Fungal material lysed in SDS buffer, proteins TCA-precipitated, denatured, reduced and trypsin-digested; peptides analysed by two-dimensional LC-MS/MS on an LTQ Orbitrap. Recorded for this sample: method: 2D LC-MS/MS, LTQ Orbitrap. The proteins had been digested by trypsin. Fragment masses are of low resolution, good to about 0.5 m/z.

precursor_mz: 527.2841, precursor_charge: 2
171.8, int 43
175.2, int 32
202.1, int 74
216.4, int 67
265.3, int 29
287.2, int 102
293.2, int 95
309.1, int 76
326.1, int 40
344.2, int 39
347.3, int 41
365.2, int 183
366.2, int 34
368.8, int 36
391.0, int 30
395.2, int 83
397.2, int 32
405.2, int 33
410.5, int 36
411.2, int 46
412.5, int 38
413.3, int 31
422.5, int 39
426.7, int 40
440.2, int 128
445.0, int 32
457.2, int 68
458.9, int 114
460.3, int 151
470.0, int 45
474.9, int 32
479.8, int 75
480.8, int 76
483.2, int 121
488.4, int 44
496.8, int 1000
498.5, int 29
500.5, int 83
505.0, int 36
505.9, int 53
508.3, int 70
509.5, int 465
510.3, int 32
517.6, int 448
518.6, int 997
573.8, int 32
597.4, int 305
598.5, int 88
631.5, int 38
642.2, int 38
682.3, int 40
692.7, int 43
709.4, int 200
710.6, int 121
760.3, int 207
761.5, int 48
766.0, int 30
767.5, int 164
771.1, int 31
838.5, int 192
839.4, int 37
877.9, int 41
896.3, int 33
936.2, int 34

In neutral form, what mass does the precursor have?
1052.554 Da, i.e. (m/z − 1.00728) × 2.

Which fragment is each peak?
y3 (395.2), y5 (597.4), y7 (767.5), y8 (838.5), b3 (287.2), b4 (344.2), precursor-H2O++ (518.6), y5 iso1 (598.5), y8 iso1 (839.4)

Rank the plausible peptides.
TNAGLTTFTK
Confidence in the match: 0.95

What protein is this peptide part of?
Peptide hydrolase (M408DRAFT_333314, A0A0C3AR25), residues 314 to 323.

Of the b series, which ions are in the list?
b3 and b4.

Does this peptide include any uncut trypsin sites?
The peptide contains none.

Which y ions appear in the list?
y3, y5, y7 and y8.